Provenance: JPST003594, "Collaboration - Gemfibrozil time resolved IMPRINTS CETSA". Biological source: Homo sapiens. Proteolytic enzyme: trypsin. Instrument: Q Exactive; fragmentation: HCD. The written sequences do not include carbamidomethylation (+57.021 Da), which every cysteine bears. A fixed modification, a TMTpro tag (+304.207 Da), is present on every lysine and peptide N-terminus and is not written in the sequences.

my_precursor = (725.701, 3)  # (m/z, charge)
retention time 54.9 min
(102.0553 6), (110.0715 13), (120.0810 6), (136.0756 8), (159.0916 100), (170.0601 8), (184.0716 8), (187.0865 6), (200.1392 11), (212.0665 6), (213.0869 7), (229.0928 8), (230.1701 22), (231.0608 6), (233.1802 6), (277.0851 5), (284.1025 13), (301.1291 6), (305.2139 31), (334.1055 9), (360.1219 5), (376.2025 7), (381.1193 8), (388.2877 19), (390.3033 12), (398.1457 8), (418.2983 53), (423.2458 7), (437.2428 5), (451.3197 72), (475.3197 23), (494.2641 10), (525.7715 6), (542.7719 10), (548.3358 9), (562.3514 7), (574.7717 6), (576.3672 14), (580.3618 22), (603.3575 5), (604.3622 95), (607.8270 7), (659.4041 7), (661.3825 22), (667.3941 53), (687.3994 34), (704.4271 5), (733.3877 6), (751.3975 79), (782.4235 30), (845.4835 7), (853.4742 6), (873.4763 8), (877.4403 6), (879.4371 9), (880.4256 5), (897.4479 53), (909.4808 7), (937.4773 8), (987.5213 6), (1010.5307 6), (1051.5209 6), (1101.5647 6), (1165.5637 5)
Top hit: LGEM(ox)WNNLN(deam)DSEK - high, 99%
Modifications: oxidation on M4 and deamidation on N9
Calculated monoisotopic mass: 2174.0811 Da
Organism: Homo sapiens
Neutral mass: 2174.081 Da
Order taken from the database: none
Explained peaks: 451.32: y1; 580.36: y2; 667.39: y3; 782.42: y4; 897.45: y5; 1010.53: y6; 418.30: b1; 475.32: b2; 604.36: b3; 751.40: b4; 937.48: b5; 1051.52: b6; 1165.56: b7; 562.35: y2-H2O; 879.44: y5-H2O; 880.43: y5-NH3; 687.40: b4-CH4SO; 733.39: b4-H2O; 873.48: b5-CH4SO; 987.52: b6-CH4SO; 1101.56: b7-CH4SO; 390.30: a1; 576.37: a3; 909.48: a5; 229.09: int(NN); 231.06: int(N(deam)D); 277.09: int(EM(ox)); 301.13: int(WN); 334.11: int(GEM(ox)); 102.06: E immonium; 159.09: W immonium; 305.21: tag ion